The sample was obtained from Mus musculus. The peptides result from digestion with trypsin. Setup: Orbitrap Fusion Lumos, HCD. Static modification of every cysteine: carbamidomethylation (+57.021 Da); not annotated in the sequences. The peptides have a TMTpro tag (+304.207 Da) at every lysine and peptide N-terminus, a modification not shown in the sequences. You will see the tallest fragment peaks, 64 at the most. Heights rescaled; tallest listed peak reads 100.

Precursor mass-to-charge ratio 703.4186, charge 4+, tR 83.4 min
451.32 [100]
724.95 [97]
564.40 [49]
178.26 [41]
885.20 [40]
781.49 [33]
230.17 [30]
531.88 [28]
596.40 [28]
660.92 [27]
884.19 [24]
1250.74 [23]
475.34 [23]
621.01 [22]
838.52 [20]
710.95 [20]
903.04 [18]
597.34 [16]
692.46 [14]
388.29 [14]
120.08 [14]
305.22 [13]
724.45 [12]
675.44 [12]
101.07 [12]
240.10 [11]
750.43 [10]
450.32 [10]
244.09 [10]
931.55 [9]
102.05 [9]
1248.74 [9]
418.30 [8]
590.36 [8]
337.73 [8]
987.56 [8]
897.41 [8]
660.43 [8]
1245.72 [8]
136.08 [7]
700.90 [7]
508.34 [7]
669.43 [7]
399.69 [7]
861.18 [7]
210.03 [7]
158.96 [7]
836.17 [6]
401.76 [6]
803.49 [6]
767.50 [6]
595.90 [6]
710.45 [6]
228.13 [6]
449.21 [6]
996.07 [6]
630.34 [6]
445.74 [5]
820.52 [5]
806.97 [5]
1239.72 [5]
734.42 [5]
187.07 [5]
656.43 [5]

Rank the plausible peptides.
IKVLEEQINEGEQQLK
Confidence in the match: secure

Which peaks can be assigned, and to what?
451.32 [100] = y(1)
724.95 [97] = b(7)^2+
564.40 [49] = y(2)
178.26 [41] = ?
885.20 [40] = ?
781.49 [33] = b(8)^2+
230.17 [30] = ?
531.88 [28] = b(4)^2+
596.40 [28] = b(5)^2+
660.92 [27] = b(6)^2+
884.19 [24] = ?
1250.74 [23] = ?
475.34 [23] = b(3)^2+
621.01 [22] = ?
838.52 [20] = b(9)^2+
710.95 [20] = ?
903.04 [18] = b(10)^2+
597.34 [16] = ?
692.46 [14] = y(3)
388.29 [14] = ?
120.08 [14] = ?
305.22 [13] = cleaved tag
724.45 [12] = ?
675.44 [12] = y(3)-NH3
101.07 [12] = imm Q
240.10 [11] = ?
750.43 [10] = ?
450.32 [10] = ?
244.09 [10] = internal NE
931.55 [9] = b(11)^2+
102.05 [9] = imm E
1248.74 [9] = ?
418.30 [8] = b(1)
590.36 [8] = ?
337.73 [8] = ?
987.56 [8] = b(12)-NH3^2+
897.41 [8] = ?
660.43 [8] = ?
1245.72 [8] = ?
136.08 [7] = ?
700.90 [7] = ?
508.34 [7] = ?
669.43 [7] = ?
399.69 [7] = ?
861.18 [7] = ?
210.03 [7] = ?
158.96 [7] = ?
836.17 [6] = ?
401.76 [6] = ?
803.49 [6] = y(4)-NH3
767.50 [6] = ?
595.90 [6] = ?
710.45 [6] = ?
228.13 [6] = internal IN
449.21 [6] = ?
996.07 [6] = b(12)^2+
630.34 [6] = ?
445.74 [5] = ?
820.52 [5] = y(4)
806.97 [5] = ?
1239.72 [5] = ?
734.42 [5] = ?
187.07 [5] = internal EG
656.43 [5] = ?

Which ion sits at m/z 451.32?
The m/z 451.32 peak is y(1), meaning the last residue (K), charge 1+.